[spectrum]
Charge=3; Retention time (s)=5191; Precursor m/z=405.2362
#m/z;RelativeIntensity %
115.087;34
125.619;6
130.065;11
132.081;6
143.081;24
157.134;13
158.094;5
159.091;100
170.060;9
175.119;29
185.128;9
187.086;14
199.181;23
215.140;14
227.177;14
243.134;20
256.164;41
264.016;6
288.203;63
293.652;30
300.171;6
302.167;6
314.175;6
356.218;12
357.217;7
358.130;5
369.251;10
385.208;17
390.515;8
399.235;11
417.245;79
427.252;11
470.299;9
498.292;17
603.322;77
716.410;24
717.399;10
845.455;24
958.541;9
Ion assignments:
175.119	y1
288.203	y2
417.245	y3
603.322	y4
302.167	y4++
716.410	y5
845.455	y6
958.541	y7
143.081	b2
256.164	b3
369.251	b4
498.292	b5
158.094	y1-NH3
293.652	y4-NH3++
115.087	a2
470.299	a5
399.235	prec-H2O+++
157.134	internal AL-CO
185.128	internal AL
199.181	internal LL-CO
215.140	internal LE-CO
227.177	internal LL
243.134	internal LE
300.171	internal LW
356.218	internal LLE
427.252	internal ALLE
159.091	immonium W
Call: AALLELWELR
How sure: 99%
Precursor error: +0.1 ppm
Intensity explained: 87%
Cleavages seen: 8 of 9
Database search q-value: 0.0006
Precursor neutral mass: 1212.687 Da

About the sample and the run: Material from Rattus norvegicus was analysed. Sample conditions: material: decellularized polycaprolactone fiber reinforced biotube. The sample was digested using trypsin. Setup: Orbitrap Fusion, HCD.